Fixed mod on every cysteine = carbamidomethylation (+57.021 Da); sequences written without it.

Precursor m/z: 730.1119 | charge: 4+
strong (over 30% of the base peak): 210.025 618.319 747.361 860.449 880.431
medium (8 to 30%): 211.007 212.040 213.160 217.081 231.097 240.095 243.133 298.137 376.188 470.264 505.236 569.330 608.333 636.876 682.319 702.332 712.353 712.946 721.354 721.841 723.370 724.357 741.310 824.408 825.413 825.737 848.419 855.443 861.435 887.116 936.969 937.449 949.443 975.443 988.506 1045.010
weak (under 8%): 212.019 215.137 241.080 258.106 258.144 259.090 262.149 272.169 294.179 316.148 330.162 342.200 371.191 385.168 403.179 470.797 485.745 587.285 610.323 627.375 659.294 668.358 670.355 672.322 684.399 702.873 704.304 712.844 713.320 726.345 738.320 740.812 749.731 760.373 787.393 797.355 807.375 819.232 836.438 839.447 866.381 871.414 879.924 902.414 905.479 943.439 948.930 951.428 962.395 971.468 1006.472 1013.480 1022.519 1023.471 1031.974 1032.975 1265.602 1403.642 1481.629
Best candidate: VLEQVSAQLEECKGQTEQLELENSR
How sure: near certain, 99%
Not ruled out: nothing close
Modifications: only the fixed ones
Elemental formula: C120H201N35O47S
Calculated mass: 2916.4135 Da
Error: +1.7 ppm
Explained intensity: 27%
Bond coverage: 14 of 24
From protein: Sperm-associated antigen 5 (SPAG5, Q96R06)
Position in protein: 693-717
Order not fixed by the main ion series: V1-L2, S6-Q8, E10-K13, G14-E17, S24-R25
Peak labels:
747.361,y6
618.319,y5
860.449,y7
505.236,y4
988.506,y8
470.264,b4
569.330,b5
213.160,b2
855.443,b8
376.188,y3
702.332,y12^2
975.443,y16^2
902.414,y23^3
371.191,internal-LEQ
1023.471,y17-NH3^2
485.745,y8-H2O^2
1031.974,y17^2
262.149,y2
258.144,internal-VSA
971.468,y8-NH3
342.200,b3

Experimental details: Species listed for the study: Homo sapiens and Mus musculus. Digestion was done with trypsin. Recorded on Q Exactive.